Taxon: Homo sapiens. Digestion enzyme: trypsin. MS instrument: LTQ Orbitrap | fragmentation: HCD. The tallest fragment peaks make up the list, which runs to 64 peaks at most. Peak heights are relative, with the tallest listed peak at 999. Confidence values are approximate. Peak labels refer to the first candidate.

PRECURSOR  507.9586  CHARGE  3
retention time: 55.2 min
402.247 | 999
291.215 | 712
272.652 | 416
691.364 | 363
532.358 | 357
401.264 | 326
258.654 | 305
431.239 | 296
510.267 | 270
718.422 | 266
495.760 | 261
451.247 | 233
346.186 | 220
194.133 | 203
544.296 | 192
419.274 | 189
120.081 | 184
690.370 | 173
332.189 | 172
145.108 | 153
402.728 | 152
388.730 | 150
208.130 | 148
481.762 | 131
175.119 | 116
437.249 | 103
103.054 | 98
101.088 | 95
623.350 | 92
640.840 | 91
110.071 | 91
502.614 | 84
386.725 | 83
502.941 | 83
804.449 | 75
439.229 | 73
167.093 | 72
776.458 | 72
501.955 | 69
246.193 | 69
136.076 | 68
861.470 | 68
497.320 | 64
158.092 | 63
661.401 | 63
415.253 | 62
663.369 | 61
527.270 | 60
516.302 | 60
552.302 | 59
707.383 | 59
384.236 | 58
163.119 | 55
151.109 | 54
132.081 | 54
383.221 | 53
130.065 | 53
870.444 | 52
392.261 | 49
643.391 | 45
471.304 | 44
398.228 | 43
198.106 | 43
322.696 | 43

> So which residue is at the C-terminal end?
Lysine [K].

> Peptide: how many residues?
Number of residues: 10.

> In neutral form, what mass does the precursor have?
In daltons, 1520.854, from (m/z − 1.00728) × 3.

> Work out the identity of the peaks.
y1 = 291.22, y2 = 419.27, y3 = 532.36, y4 = 661.40, y5 = 718.42, b1^2+ = 151.11, b2 = 415.25, b2^2+ = 208.13, b3 = 544.30, b3^2+ = 272.65, b4 = 691.36, b4^2+ = 346.19, b5 = 804.45, b5^2+ = 402.73, b6 = 861.47, b6^2+ = 431.24, b7^2+ = 495.76, b8^2+ = 552.30, y2-18 = 401.26, y2-17 = 402.25, y4-18 = 643.39, b2-17 = 398.23, b3-17 = 527.27, a3 = 516.30, a4 = 663.37, a5 = 776.46, precursor-18^3+ = 501.96, immonium F = 120.08, tag ion = 145.11

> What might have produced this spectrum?
(+144.10)-RNEFLGELQK(+144.10)
Confidence in the match: 0.99

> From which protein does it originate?
Septin-6 (SEPTIN6, Q14141), residues 328 to 337; it is shared, with other genes numbering 1.